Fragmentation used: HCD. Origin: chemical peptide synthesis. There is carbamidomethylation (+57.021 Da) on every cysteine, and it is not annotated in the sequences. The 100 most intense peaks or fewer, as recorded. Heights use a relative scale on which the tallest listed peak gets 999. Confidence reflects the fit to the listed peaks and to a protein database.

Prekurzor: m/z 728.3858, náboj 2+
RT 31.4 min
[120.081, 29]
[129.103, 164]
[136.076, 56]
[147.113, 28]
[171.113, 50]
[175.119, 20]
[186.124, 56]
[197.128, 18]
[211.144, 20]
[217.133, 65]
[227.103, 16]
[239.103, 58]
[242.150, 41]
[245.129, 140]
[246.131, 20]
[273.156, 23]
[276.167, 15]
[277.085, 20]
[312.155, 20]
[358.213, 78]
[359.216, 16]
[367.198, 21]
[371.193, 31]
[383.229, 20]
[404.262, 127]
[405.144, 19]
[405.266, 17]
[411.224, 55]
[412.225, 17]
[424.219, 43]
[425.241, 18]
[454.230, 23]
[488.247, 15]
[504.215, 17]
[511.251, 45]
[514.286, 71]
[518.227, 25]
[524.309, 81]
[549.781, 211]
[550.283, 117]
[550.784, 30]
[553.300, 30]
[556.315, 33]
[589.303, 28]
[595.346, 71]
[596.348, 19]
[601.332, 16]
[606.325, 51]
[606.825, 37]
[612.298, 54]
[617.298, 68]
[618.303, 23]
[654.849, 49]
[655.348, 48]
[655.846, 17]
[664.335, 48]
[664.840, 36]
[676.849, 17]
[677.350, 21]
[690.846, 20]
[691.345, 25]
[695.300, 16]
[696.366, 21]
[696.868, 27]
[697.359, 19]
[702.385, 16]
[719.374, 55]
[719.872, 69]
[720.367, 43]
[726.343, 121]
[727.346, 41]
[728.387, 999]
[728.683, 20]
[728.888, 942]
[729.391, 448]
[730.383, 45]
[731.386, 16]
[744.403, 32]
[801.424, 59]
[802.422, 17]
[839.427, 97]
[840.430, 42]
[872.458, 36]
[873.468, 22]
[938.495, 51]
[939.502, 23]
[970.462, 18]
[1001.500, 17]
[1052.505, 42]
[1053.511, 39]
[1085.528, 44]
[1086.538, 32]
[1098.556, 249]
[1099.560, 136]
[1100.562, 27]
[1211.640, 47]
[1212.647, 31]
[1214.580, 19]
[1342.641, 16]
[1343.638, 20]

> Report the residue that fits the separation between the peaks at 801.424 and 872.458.
The spacing comes out at 71.034. That corresponds to alanine (A), residue mass 71.037.

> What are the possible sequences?
FPLPEAGPGADTRK [99%]

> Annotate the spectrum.
* 147.113 = y1
* 404.262 = y3
* 744.403 = y7
* 801.424 = y8
* 872.458 = y9
* 1001.500 = y10
* 1098.556 = y11
* 549.781 = y11++
* 1211.640 = y12
* 606.325 = y12++
* 654.849 = y13++
* 245.129 = b2
* 358.213 = b3
* 1052.505 = b11
* 129.103 = y1-H2O
* 217.133 = a2
* 719.374 = precursor-H2O++
* 719.872 = precursor-NH3++
* 728.387 = precursor++
* 411.224 = int(LPEA)
* 120.081 = immonium F
* 246.131 = b2 13C
* 359.216 = b3 13C
* 405.266 = y3 13C
* 412.225 = int(LPEA) 13C
* 550.283 = y11++ 13C
* 550.784 = y11++ 13C2
* 606.825 = y12++ 13C
* 655.348 = y13++ 13C
* 655.846 = y13++ 13C2
* 720.367 = precursor-NH3++ 13C
* 728.888 = precursor++ 13C
* 729.391 = precursor++ 13C2
* 802.422 = y8 13C
* 873.468 = y9 13C
* 1053.511 = b11 13C
* 1099.560 = y11 13C
* 1100.562 = y11 13C2
* 1212.647 = y12 13C

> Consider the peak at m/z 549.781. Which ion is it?
The ion y11++ gives the peak at m/z 549.781; it corresponds to the last 11 residues (PEAGPGADTRK), charge 2+.

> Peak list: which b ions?
b2, b3 and b11.